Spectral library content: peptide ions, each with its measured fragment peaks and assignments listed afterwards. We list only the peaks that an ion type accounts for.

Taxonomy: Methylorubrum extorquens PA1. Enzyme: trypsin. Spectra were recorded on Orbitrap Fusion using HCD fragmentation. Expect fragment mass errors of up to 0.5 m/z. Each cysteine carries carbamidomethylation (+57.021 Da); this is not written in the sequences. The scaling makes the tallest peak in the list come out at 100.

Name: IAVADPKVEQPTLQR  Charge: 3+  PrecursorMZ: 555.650
```text
m/z: 157.1 Int.: 26 = a2 or y1-H2O
m/z: 175.2 Int.: 3 = y1
m/z: 185.2 Int.: 24 = b2
m/z: 256.2 Int.: 5 = a3
m/z: 517.4 Int.: 2 = y4
m/z: 598.4 Int.: 100 = y10++
m/z: 614.4 Int.: 18 = y5
m/z: 615.4 Int.: 6 = y5 M+1
m/z: 656.1 Int.: 6 = y11++
m/z: 691.4 Int.: 16 = y12++
m/z: 741.2 Int.: 37 = y13++
m/z: 776.7 Int.: 29 = y14++
m/z: 871.6 Int.: 20 = y7
m/z: 872.5 Int.: 3 = y7 M+1
m/z: 970.7 Int.: 18 = y8
m/z: 971.6 Int.: 7 = y8 M+1
m/z: 1195.7 Int.: 3 = y10
```
Probability: 99%

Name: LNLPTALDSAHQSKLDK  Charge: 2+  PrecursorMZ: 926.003
```text
m/z: 200.1 Int.: 8 = a2
m/z: 228.1 Int.: 57 = b2
m/z: 262.1 Int.: 12 = y2
m/z: 313.2 Int.: 9 = a3
m/z: 341.2 Int.: 33 = b3
m/z: 375.2 Int.: 11 = y3
m/z: 503.4 Int.: 7 = y4
m/z: 522.4 Int.: 22 = b5-NH3
m/z: 573.3 Int.: 9 = y5-NH3
m/z: 590.4 Int.: 9 = y5
m/z: 707.3 Int.: 15 = y13++
m/z: 718.4 Int.: 8 = y6
m/z: 756.3 Int.: 100 = y14++
m/z: 812.5 Int.: 16 = y15++
m/z: 908.5 Int.: 24 = b9-NH3 or y8-H2O
m/z: 1013.7 Int.: 9 = y9
m/z: 1128.7 Int.: 11 = y10
m/z: 1129.6 Int.: 9 = y10 M+1
m/z: 1511.0 Int.: 20 = y14
m/z: 1511.9 Int.: 11 = y14 M+1
```
Probability: 99%